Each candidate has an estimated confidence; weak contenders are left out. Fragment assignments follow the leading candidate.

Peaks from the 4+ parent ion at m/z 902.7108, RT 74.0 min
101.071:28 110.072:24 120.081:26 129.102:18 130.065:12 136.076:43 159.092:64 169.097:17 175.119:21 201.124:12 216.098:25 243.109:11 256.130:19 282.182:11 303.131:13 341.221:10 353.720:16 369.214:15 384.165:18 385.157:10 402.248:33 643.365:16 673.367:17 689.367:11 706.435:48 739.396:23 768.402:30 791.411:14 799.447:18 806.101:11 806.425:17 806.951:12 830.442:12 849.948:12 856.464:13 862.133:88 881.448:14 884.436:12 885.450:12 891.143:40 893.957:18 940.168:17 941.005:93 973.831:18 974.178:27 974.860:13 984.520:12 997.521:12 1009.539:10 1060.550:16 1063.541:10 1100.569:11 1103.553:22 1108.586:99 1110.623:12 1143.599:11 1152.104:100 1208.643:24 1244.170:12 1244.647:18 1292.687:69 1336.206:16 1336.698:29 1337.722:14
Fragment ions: immonium Q = 101.071 | immonium H = 110.072 | immonium F = 120.081 | immonium W = 159.092 | internal PA = 169.097 | y1 = 175.119 | internal IS = 201.124 | internal SQ = 216.098 | internal QN = 243.109 | internal SPA = 256.130 | internal PAI = 282.182 | internal SPAI = 369.214 | b3-H2O = 384.165 | b3-NH3 = 385.157 | y3 = 402.248 | y18+++ = 673.367 | y6 = 689.367 | y20+++ = 739.396 | y21+++ = 768.402 | y14++ = 799.447 | y22+++ = 806.101 | y24+++ = 862.133 | y25+++ = 891.143 | y26+++ = 940.168 | y17++ = 941.005 | y27+++ = 973.831 | y28+++ = 997.521 | y18++ = 1009.539 | y20++ = 1108.586 | y21-NH3++ = 1143.599 | y21++ = 1152.104 | y22++ = 1208.643 | y23++ = 1244.170 | y24++ = 1292.687 | y25++ = 1336.206 | y25++ isotope = 1336.698
Call: WSQNTATFSPAISPTHPGEGLVLRPLC[Carbamidomethyl]TADLNR with an M+1 precursor [high]
Mods: carbamidomethylation on C27
Formula: C158H248N46O49S
Calculated mass: 3605.8049 Da
Intensity explained: 70%
Bond coverage: 15 of 32
Source protein: Glucosamine 6-phosphate N-acetyltransferase (GNPNAT1, Q96EK6)
Location: 19-51
Protein's organism: Homo sapiens
Neutral mass: 3606.814 Da (M+1 peak)
Stretches of unproven order: W1-T5, P14-T15, P17-E19, G20-C27, T28-D30, L31-N32

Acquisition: Sample from Homo sapiens. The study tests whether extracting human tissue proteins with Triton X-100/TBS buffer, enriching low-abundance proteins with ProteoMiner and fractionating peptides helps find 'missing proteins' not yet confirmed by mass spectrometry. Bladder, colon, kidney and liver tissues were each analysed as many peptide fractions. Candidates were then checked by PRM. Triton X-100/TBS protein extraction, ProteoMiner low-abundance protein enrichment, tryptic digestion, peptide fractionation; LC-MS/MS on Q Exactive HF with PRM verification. MS2 fragmentation method: HCD.